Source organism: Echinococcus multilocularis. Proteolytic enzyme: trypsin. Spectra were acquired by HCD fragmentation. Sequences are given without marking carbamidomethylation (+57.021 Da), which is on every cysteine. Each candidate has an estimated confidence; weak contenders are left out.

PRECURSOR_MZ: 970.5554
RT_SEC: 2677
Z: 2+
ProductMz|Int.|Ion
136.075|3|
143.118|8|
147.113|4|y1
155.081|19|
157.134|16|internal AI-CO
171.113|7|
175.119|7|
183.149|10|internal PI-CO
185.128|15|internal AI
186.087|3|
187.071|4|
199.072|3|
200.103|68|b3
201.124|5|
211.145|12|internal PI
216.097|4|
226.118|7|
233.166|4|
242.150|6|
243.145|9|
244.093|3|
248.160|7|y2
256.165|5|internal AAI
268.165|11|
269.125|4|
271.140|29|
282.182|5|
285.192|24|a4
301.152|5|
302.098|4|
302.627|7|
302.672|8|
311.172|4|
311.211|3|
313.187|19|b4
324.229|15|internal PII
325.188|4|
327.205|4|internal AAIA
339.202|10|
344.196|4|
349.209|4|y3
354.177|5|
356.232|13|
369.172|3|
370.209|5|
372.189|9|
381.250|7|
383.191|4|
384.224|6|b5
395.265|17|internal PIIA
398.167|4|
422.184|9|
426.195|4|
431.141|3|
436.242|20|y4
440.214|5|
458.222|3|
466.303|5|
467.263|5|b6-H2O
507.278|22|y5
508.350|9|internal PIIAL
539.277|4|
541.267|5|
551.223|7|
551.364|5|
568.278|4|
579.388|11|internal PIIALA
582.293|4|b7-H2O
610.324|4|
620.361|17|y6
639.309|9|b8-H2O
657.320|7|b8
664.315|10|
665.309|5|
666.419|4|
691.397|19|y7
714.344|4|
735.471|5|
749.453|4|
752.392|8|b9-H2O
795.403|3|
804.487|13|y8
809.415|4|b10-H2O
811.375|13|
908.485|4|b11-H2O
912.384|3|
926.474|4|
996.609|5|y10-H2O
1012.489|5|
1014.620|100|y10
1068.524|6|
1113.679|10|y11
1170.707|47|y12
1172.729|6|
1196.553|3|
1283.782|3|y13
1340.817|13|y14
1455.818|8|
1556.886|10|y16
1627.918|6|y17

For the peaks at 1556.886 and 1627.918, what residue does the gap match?
Here the gap is 71.032, a match for alanine (A) with its residue mass of 71.037.

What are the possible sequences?
#1 GAAIATDGLGVPIIALASTTK 99%
Probably mixed in: GIANTVALYDIDEDRCNGEVMDLDQGSLFLESCR [z=4] - b2 = 171.11, y1 = 175.12, b3 = 242.15, y3 = 422.18, y4 = 551.22, y6 = 811.38